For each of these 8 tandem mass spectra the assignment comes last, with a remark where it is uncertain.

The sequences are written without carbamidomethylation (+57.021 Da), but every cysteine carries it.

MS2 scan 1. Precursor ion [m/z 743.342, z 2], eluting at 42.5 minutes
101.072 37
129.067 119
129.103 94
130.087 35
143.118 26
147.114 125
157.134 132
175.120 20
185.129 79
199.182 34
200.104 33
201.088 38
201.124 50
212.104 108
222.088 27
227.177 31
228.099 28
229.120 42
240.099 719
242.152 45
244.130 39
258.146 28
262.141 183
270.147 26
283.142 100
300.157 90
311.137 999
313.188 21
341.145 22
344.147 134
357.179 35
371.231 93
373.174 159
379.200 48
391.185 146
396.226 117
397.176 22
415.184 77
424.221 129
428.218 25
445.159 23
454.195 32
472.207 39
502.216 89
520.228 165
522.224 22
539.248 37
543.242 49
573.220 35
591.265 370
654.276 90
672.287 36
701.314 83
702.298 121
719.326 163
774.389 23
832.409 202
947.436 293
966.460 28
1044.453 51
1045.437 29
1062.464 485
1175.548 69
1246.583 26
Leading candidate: [Gln->pyro-Glu]-QQALDDLQAEEDK
Chance of being right: 99%
Annotated peaks:
101.072 37 immonium Q
129.067 119 unassigned
129.103 94 y1-H2O
130.087 35 y1-NH3
143.118 26 unassigned
147.114 125 y1
157.134 132 int(AL-CO)
175.120 20 unassigned
185.129 79 int(AL)
199.182 34 unassigned
200.104 33 int(QA)
201.088 38 int(AE)
201.124 50 int(LD-CO)
212.104 108 a2
222.088 27 b2-H2O
227.177 31 unassigned
228.099 28 unassigned
229.120 42 int(LD)
240.099 719 b2
242.152 45 int(LQ)
244.130 39 y2-H2O
258.146 28 unassigned
262.141 183 y2
270.147 26 unassigned
283.142 100 a3
300.157 90 int(ALD)
311.137 999 b3
313.188 21 int(QAL)
341.145 22 unassigned
344.147 134 int(LDD)
357.179 35 int(DLQ)
371.231 93 unassigned
373.174 159 y3-H2O
379.200 48 unassigned
391.185 146 y3
396.226 117 a4
397.176 22 unassigned
415.184 77 int(ALDD)
424.221 129 b4
428.218 25 int(QALD)
445.159 23 int(AEED)
454.195 32 unassigned
472.207 39 int(DDLQ)
502.216 89 y4-H2O
520.228 165 y4
522.224 22 b5-NH3
539.248 37 b5
543.242 49 unassigned
573.220 35 unassigned
591.265 370 y5
654.276 90 b6
672.287 36 unassigned
701.314 83 y6-H2O
702.298 121 y6-NH3
719.326 163 y6
774.389 23 unassigned
832.409 202 y7
947.436 293 y8
966.460 28 b9
1044.453 51 y9-H2O
1045.437 29 y9-NH3
1062.464 485 y9
1175.548 69 y10
1246.583 26 y11

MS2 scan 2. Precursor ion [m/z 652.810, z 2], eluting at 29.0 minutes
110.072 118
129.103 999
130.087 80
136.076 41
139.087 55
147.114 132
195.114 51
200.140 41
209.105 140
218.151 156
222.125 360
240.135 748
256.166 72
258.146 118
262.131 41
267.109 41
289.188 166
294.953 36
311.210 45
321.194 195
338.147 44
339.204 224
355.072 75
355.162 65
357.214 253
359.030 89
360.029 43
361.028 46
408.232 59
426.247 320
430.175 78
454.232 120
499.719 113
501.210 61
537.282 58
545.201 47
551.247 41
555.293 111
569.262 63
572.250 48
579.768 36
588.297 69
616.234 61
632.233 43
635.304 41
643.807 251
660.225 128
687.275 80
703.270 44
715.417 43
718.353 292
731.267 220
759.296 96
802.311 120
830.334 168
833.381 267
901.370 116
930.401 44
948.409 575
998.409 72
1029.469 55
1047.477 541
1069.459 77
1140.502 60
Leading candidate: EKVDDYEHAAK
Chance of being right: 99%
Annotated peaks:
110.072 118 immonium H
129.103 999 y1-H2O
130.087 80 y1-NH3
136.076 41 immonium Y
139.087 55 unassigned
147.114 132 y1
195.114 51 unassigned
200.140 41 y2-H2O
209.105 140 int(HA)
218.151 156 y2
222.125 360 unassigned
240.135 748 b2-H2O
256.166 72 unassigned
258.146 118 b2
262.131 41 unassigned
267.109 41 int(EH)
289.188 166 y3
294.953 36 unassigned
311.210 45 unassigned
321.194 195 unassigned
338.147 44 int(EHA)
339.204 224 b3-H2O
355.072 75 unassigned
355.162 65 unassigned
357.214 253 b3
359.030 89 unassigned
360.029 43 unassigned
361.028 46 unassigned
408.232 59 unassigned
426.247 320 y4
430.175 78 int(YEH)
454.232 120 b4-H2O
499.719 113 b8-H2O^2
501.210 61 int(YEHA)
537.282 58 y5-H2O
545.201 47 int(DYEH)
551.247 41 unassigned
555.293 111 y5
569.262 63 b5-H2O
572.250 48 unassigned
579.768 36 unassigned
588.297 69 unassigned
616.234 61 unassigned
632.233 43 unassigned
635.304 41 unassigned
643.807 251 parent-H2O^2
660.225 128 unassigned
687.275 80 unassigned
703.270 44 unassigned
715.417 43 unassigned
718.353 292 y6
731.267 220 unassigned
759.296 96 unassigned
802.311 120 unassigned
830.334 168 unassigned
833.381 267 y7
901.370 116 unassigned
930.401 44 y8-H2O
948.409 575 y8
998.409 72 unassigned
1029.469 55 y9-H2O
1047.477 541 y9
1069.459 77 b9-H2O
1140.502 60 b10-H2O

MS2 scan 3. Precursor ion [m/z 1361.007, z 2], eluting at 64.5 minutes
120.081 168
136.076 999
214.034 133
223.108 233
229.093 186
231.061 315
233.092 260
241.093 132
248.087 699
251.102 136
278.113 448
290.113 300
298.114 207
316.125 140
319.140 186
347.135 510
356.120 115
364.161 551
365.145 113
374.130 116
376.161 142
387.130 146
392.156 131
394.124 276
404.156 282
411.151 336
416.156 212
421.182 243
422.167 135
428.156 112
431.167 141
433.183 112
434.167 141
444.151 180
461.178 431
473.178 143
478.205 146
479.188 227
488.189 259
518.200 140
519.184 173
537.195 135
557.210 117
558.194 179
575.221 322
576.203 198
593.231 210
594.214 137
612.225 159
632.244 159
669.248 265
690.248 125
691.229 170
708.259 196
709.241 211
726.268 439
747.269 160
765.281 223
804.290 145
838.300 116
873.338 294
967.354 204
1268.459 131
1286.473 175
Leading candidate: GGGGYGGSGDGYN[Deamidated]GFGNDGSNFGGGGSYND
Chance of being right: 75%
Other possibilities: GGGGYGGSGDGYNGFGN[Deamidated]DGSNFGGGGSYND, probability 5%
The peaks do not settle the modification site.
Annotated peaks, assuming the first:
120.081 168 immonium F
136.076 999 immonium Y
214.034 133 unassigned
223.108 233 int(SY-CO)
229.093 186 b4
231.061 315 y2-NH3
233.092 260 int(SY-H2O)
241.093 132 unassigned
248.087 699 y2
251.102 136 int(SY)
278.113 448 int(YN)
290.113 300 unassigned
298.114 207 unassigned
316.125 140 unassigned
319.140 186 int(FGN)
347.135 510 int(SYN-H2O)
356.120 115 unassigned
364.161 551 a5
365.145 113 int(SYN)
374.130 116 int(NDGS)
376.161 142 int(GFGN)
387.130 146 unassigned
392.156 131 b5
394.124 276 y3-NH3
404.156 282 unassigned
411.151 336 y3
416.156 212 unassigned
421.182 243 unassigned
422.167 135 int(GSYN)
428.156 112 unassigned
431.167 141 b6-H2O
433.183 112 unassigned
434.167 141 int(FGND)
444.151 180 unassigned
461.178 431 unassigned
473.178 143 unassigned
478.205 146 unassigned
479.188 227 unassigned
488.189 259 b7-H2O
518.200 140 unassigned
519.184 173 unassigned
537.195 135 y5-H2O
557.210 117 unassigned
558.194 179 unassigned
575.221 322 b8-H2O
576.203 198 unassigned
593.231 210 b8
594.214 137 y6-H2O
612.225 159 y6
632.244 159 b9-H2O
669.248 265 y7
690.248 125 unassigned
691.229 170 unassigned
708.259 196 y8-H2O
709.241 211 y8-NH3
726.268 439 y8
747.269 160 b10-H2O
765.281 223 b10
804.290 145 b11-H2O
838.300 116 unassigned
873.338 294 y9
967.354 204 b12-H2O
1268.459 131 unassigned
1286.473 175 b15-H2O

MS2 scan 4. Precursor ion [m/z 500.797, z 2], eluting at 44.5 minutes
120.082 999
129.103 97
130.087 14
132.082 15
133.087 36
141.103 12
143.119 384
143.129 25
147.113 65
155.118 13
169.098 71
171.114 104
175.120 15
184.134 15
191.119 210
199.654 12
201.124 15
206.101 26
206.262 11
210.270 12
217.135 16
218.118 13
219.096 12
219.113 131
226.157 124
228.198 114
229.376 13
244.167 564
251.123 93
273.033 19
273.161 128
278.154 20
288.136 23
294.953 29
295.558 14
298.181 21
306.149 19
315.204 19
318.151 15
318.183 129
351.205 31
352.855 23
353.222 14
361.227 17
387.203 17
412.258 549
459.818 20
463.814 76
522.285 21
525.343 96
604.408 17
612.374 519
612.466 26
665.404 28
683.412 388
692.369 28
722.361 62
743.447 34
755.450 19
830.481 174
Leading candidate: GLFASLPAPK
Chance of being right: 99%
Annotated peaks:
120.082 999 immonium F
129.103 97 y1-H2O
130.087 14 y1-NH3
132.082 15 unassigned
133.087 36 unassigned
141.103 12 int(PA-CO)
143.119 384 a2
143.129 25 unassigned
147.113 65 y1
155.118 13 unassigned
169.098 71 int(PA)
171.114 104 b2
175.120 15 unassigned
184.134 15 unassigned
191.119 210 int(FA-CO)
199.654 12 unassigned
201.124 15 int(SL)
206.101 26 unassigned
206.262 11 unassigned
210.270 12 unassigned
217.135 16 unassigned
218.118 13 unassigned
219.096 12 unassigned
219.113 131 int(FA)
226.157 124 y2-H2O
228.198 114 unassigned
229.376 13 unassigned
244.167 564 y2
251.123 93 unassigned
273.033 19 unassigned
273.161 128 unassigned
278.154 20 unassigned
288.136 23 int(FAS-H2O)
294.953 29 unassigned
295.558 14 unassigned
298.181 21 y3-NH3
306.149 19 int(FAS)
315.204 19 y3
318.151 15 unassigned
318.183 129 b3
351.205 31 unassigned
352.855 23 unassigned
353.222 14 unassigned
361.227 17 unassigned
387.203 17 unassigned
412.258 549 y4
459.818 20 unassigned
463.814 76 unassigned
522.285 21 unassigned
525.343 96 y5
604.408 17 unassigned
612.374 519 y6
612.466 26 unassigned
665.404 28 y7-H2O
683.412 388 y7
692.369 28 unassigned
722.361 62 unassigned
743.447 34 unassigned
755.450 19 unassigned
830.481 174 y8

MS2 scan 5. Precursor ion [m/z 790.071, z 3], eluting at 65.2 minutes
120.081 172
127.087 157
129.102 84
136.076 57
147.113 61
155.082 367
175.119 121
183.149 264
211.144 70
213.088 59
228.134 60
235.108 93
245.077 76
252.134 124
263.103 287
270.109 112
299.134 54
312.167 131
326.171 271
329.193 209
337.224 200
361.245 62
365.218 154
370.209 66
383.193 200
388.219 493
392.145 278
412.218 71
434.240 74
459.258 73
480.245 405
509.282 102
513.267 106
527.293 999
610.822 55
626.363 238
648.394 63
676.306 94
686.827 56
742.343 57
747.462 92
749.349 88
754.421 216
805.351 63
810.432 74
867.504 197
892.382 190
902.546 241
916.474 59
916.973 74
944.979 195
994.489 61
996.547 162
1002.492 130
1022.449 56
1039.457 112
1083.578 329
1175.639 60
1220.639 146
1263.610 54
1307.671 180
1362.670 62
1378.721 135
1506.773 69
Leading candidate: PGPLDGPDLQASHSELQVPTPGR
Chance of being right: 99%
Annotated peaks:
120.081 172 unassigned
127.087 157 a2
129.102 84 unassigned
136.076 57 unassigned
147.113 61 unassigned
155.082 367 b2
175.119 121 y1
183.149 264 int(PL-CO)
211.144 70 int(PL)
213.088 59 int(PD)
228.134 60 int(QV)
235.108 93 unassigned
245.077 76 unassigned
252.134 124 b3
263.103 287 unassigned
270.109 112 int(DGP)
299.134 54 unassigned
312.167 131 y3-NH3
326.171 271 int(PLD)
329.193 209 y3
337.224 200 a4
361.245 62 unassigned
365.218 154 b4
370.209 66 unassigned
383.193 200 int(GPLD)
388.219 493 unassigned
392.145 278 unassigned
412.218 71 unassigned
434.240 74 unassigned
459.258 73 unassigned
480.245 405 b5
509.282 102 y5-H2O
513.267 106 unassigned
527.293 999 y5
610.822 55 y11^2
626.363 238 y6
648.394 63 unassigned
676.306 94 unassigned
686.827 56 b14^2
742.343 57 b15-H2O^2
747.462 92 unassigned
749.349 88 b8
754.421 216 y7
805.351 63 unassigned
810.432 74 y15^2
867.504 197 y8
892.382 190 unassigned
902.546 241 unassigned
916.474 59 y17^2
916.973 74 y17^2 iso1
944.979 195 y18^2
994.489 61 unassigned
996.547 162 y9
1002.492 130 y19^2
1022.449 56 unassigned
1039.457 112 unassigned
1083.578 329 y10
1175.639 60 unassigned
1220.639 146 y11
1263.610 54 unassigned
1307.671 180 y12
1362.670 62 unassigned
1378.721 135 unassigned
1506.773 69 y14

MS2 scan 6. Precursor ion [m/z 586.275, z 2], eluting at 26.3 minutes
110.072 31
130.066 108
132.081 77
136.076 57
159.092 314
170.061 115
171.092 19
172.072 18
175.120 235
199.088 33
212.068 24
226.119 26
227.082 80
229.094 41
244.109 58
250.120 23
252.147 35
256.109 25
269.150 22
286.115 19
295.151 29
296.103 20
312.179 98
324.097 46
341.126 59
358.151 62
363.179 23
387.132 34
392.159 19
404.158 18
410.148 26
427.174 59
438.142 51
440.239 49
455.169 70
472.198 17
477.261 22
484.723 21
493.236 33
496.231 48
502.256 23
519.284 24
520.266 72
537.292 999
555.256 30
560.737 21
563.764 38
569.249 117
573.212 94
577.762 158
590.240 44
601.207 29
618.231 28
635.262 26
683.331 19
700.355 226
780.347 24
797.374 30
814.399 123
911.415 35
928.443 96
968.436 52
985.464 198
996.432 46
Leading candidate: WGNNYPQHR
Chance of being right: 99%
Annotated peaks:
110.072 31 immonium H
130.066 108 unassigned
132.081 77 unassigned
136.076 57 immonium Y
159.092 314 immonium W
170.061 115 unassigned
171.092 19 unassigned
172.072 18 int(GN)
175.120 235 y1
199.088 33 unassigned
212.068 24 unassigned
226.119 26 int(PQ)
227.082 80 unassigned
229.094 41 int(NN)
244.109 58 b2
250.120 23 unassigned
252.147 35 unassigned
256.109 25 unassigned
269.150 22 y4^2
286.115 19 int(GNN)
295.151 29 y2-NH3
296.103 20 unassigned
312.179 98 y2
324.097 46 unassigned
341.126 59 b3-NH3
358.151 62 b3
363.179 23 int(PQH)
387.132 34 unassigned
392.159 19 int(NNY)
404.158 18 unassigned
410.148 26 unassigned
427.174 59 unassigned
438.142 51 unassigned
440.239 49 y3
455.169 70 b4-NH3
472.198 17 b4
477.261 22 unassigned
484.723 21 y8-NH3^2
493.236 33 y8^2
496.231 48 unassigned
502.256 23 unassigned
519.284 24 y4-H2O
520.266 72 y4-NH3
537.292 999 y4
555.256 30 unassigned
560.737 21 unassigned
563.764 38 unassigned
569.249 117 unassigned
573.212 94 unassigned
577.762 158 parent-NH3^2
590.240 44 unassigned
601.207 29 unassigned
618.231 28 b5-NH3
635.262 26 b5
683.331 19 y5-NH3
700.355 226 y5
780.347 24 unassigned
797.374 30 y6-NH3
814.399 123 y6
911.415 35 y7-NH3
928.443 96 y7
968.436 52 y8-NH3
985.464 198 y8
996.432 46 unassigned

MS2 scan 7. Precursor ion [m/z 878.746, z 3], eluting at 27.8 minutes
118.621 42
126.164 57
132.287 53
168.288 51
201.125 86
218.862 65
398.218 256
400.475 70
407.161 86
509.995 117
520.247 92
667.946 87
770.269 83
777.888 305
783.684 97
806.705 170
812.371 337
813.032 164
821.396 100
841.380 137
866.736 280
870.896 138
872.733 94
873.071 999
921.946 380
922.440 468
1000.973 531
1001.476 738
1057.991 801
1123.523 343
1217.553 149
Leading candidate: ISSTMNGTSNSPSGNHQSSFANRPR
Chance of being right: 90%
Annotated peaks:
118.621 42 unassigned
126.164 57 unassigned
132.287 53 unassigned
168.288 51 unassigned
201.125 86 b2
218.862 65 unassigned
398.218 256 unassigned
400.475 70 unassigned
407.161 86 int(SSTM)
509.995 117 unassigned
520.247 92 b5
667.946 87 unassigned
770.269 83 unassigned
777.888 305 y14^2
783.684 97 unassigned
806.705 170 unassigned
812.371 337 unassigned
813.032 164 unassigned
821.396 100 y15^2
841.380 137 unassigned
866.736 280 unassigned
870.896 138 unassigned
872.733 94 parent-H2O^3
873.071 999 parent-NH3^3
921.946 380 y17^2
922.440 468 y17^2 iso1
1000.973 531 y19^2
1001.476 738 y19^2 iso1
1057.991 801 y20^2
1123.523 343 y21^2
1217.553 149 y23^2

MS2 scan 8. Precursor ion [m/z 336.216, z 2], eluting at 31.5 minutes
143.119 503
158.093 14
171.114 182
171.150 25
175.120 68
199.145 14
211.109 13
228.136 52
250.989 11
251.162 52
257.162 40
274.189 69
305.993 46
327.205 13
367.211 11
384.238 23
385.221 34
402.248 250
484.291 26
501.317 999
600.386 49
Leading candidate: AVVQVR
Chance of being right: 99%
Annotated peaks:
143.119 503 a2
158.093 14 y1-NH3
171.114 182 b2
171.150 25 int(VV-CO)
175.120 68 y1
199.145 14 int(VV)
211.109 13 unassigned
228.136 52 int(VQ)
250.989 11 unassigned
251.162 52 y4^2
257.162 40 y2-NH3
274.189 69 y2
305.993 46 unassigned
327.205 13 int(VVQ)
367.211 11 unassigned
384.238 23 y3-H2O
385.221 34 y3-NH3
402.248 250 y3
484.291 26 y4-NH3
501.317 999 y4
600.386 49 y5

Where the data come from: The biological source of the sample is Homo sapiens. Fragmentation method: HCD.